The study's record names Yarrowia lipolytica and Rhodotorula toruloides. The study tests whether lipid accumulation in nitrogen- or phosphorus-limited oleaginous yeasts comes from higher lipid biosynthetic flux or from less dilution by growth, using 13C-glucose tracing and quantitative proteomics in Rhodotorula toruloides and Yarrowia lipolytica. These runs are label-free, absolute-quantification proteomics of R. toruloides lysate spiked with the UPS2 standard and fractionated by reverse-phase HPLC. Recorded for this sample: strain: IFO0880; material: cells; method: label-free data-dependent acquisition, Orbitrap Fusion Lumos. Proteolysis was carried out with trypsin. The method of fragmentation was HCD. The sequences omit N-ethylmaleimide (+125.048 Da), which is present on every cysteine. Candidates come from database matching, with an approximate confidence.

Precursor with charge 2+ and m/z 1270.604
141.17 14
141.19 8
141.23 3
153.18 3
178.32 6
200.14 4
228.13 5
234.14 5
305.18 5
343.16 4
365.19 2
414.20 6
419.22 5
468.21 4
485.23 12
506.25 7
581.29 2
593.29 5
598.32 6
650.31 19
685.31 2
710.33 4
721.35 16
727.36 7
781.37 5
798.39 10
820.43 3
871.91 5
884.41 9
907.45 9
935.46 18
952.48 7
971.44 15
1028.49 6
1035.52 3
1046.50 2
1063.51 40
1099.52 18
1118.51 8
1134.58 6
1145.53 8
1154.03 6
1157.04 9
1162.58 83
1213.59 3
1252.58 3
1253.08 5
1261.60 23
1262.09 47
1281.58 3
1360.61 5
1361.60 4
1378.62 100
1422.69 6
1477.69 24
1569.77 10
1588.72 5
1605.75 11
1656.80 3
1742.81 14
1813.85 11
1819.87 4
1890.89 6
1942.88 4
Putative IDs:
1. NLDAALEAHQVPYFSYAGSSNASK (very high)
Modifications: none
Molecular formula: C112H166N30O38
Calculated monoisotopic mass: 2539.1979 Da
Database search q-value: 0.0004
Peak assignments:
a2	200.14
b2	228.13
y2	234.14
y3	305.18
b3	343.16
internal-HQV	365.19
b4	414.20
y4	419.22
b5-NH3	468.21
b5	485.23
y5	506.25
b6-NH3	581.29
y6	593.29
b6	598.32
y7	650.31
b7-NH3	710.33
y8	721.35
b7	727.36
b8-NH3	781.37
b8	798.39
y16 2+	871.91
y9	884.41
b9	935.46
y10	971.44
y19 2+	1028.49
a10	1035.52
b10-NH3	1046.50
b10	1063.51
y21 2+	1099.52
y11	1118.51
a11	1134.58
b22-NH3 2+	1145.53
b22 2+	1154.03
y22 2+	1157.04
b11	1162.58
y23 2+	1213.59
parent-H2O 2+	1261.60
parent-NH3 2+	1262.09
y12	1281.58
y13-H2O	1360.61
y13-NH3	1361.60
y13	1378.62
b13	1422.69
y14	1477.69
b14	1569.77
y15-NH3	1588.72
y15	1605.75
b15	1656.80
y16	1742.81
y17	1813.85
b16	1819.87
b17	1890.89
y18	1942.88